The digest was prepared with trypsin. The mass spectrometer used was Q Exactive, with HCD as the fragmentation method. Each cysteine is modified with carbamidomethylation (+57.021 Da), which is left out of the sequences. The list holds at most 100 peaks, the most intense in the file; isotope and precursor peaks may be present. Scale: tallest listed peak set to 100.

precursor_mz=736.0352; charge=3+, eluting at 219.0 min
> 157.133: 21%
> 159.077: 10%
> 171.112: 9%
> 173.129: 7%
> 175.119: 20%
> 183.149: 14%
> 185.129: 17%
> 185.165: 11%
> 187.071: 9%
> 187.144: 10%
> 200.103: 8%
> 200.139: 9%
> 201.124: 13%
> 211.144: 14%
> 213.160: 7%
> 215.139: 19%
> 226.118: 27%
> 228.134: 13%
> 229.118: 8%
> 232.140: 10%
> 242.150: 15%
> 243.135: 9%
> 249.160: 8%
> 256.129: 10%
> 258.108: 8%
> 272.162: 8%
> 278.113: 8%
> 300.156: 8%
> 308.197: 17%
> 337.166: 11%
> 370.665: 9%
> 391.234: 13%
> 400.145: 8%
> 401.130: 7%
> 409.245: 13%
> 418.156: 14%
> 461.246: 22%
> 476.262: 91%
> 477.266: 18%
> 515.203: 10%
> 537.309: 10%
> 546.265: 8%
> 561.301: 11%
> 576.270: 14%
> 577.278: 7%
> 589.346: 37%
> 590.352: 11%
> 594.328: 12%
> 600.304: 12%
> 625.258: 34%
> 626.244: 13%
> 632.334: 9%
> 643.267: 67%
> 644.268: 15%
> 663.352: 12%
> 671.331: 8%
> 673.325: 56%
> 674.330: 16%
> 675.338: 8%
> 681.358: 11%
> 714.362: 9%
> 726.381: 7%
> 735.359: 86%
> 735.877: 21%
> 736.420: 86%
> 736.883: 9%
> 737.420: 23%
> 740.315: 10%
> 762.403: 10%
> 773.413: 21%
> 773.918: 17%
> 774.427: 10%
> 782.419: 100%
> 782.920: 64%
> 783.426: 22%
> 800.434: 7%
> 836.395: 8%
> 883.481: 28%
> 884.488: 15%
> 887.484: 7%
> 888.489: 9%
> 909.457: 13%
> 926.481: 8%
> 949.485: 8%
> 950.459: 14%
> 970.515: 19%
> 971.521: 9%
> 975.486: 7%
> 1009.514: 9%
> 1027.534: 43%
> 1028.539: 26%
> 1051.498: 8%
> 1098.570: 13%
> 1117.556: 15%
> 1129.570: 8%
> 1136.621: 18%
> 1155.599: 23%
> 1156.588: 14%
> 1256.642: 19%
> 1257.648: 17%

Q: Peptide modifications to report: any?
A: The answer is no.

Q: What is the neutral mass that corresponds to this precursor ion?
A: 2205.084 Da, calculated as (m/z − 1.00728) × 3.

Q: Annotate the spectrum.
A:
  159.077 int(TG)
  175.119 y1
  183.149 int(PL-CO)
  187.144 int(LT-CO)
  211.144 int(PL)
  215.139 int(LT)
  226.118 int(PQ)
  232.140 y2
  272.162 int(LTG)
  308.197 int(PPL)
  400.145 b4-H2O
  401.130 b4-NH3
  409.245 int(PPLT)
  418.156 b4
  476.262 y4
  477.266 y4 13C
  589.346 y5
  590.352 y5 13C
  625.258 b6-H2O
  626.244 b6-NH3
  643.267 b6
  644.268 b6 13C
  740.315 b7
  773.413 y15-H2O^2+
  773.918 y15-H2O^2+ 13C
  782.419 y15^2+
  782.920 y15^2+ 13C
  783.426 y15^2+ 13C2
  883.481 y7
  884.488 y7 13C
  950.459 b9
  970.515 y8
  971.521 y8 13C
  1027.534 y9
  1028.539 y9 13C
  1051.498 b10
  1098.570 y10
  1155.599 y11
  1256.642 y12
  1257.648 y12 13C

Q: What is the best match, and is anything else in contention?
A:
  QSDSPQPPLTGAGSFFLPFGR	secure

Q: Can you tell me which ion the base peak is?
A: m/z 782.419 is due to y15^2+, that is, the last 15 residues (PPLTGAGSFFLPFGR), charge 2+.

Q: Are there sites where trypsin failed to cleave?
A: None were missed.

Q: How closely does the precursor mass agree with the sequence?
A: The theoretical m/z is 736.0358, which gives an error of -0.8 ppm.